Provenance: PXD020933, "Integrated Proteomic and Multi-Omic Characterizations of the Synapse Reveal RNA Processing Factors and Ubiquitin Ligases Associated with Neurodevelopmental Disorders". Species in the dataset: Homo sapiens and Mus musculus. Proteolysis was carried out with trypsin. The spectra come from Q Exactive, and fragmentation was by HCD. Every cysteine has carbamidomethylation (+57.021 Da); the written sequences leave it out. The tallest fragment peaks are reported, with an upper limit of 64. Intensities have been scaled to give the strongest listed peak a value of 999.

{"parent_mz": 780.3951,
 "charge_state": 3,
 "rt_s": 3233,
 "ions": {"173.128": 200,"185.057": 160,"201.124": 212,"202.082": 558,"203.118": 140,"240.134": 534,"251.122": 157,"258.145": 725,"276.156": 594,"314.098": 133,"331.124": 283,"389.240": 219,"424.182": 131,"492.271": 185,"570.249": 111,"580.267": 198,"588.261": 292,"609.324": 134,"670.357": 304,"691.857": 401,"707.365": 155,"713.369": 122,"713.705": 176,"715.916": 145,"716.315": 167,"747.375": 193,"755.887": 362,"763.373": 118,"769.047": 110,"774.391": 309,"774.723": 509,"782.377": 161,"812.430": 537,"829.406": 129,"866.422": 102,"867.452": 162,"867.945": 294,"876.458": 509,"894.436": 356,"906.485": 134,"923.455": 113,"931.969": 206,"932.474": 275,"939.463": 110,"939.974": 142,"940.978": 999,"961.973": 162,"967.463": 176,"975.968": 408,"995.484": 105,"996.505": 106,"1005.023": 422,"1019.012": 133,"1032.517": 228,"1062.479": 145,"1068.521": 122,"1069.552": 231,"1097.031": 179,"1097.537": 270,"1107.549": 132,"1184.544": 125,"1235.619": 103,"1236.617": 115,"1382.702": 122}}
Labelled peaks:
ion	m/z
y2 +EK	276.156
y3 +I	389.240
y5 +GY	609.324
y8^2 +RFA	492.271
y12	1382.702
y12^2	691.857
y13^2 +Q	755.887
y14^2 +L	812.430
y15^2 +Q	876.458
y16^2 +E	940.978
y17^2 +K	1005.023
y17^3	670.357
y18^2 +E	1069.552
y18^3	713.369
b2 +SN	202.082
b3 +E	331.124
b5 +KE	588.261
b6 +Q	716.315
b7 +L	829.406
b16^2	894.436
b17^2 +Y	975.968
b18^2 +I	1032.517
b19^2 +E	1097.031
y2-H2O	258.145
y13-NH3^2	747.375
y15-H2O^2	867.452
y15-NH3^2	867.945
y16-H2O^2	931.969
y16-NH3^2	932.474
y17-NH3^2	996.505
b2-NH3	185.057
b3-NH3	314.098
b5-H2O	570.249
b17-NH3^2	967.463
prec-H2O^3	774.391
prec-NH3^3	774.723
y18^3 iso1	713.705
b19^2 iso1	1097.537
Hits: {"SNEKEQLQGLNDRFAGYIEK": "99%"}
PTMs: none | Molecular formula: C101H159N29O35 | Matched intensity: 74% | Cleavages seen: 13 of 19 | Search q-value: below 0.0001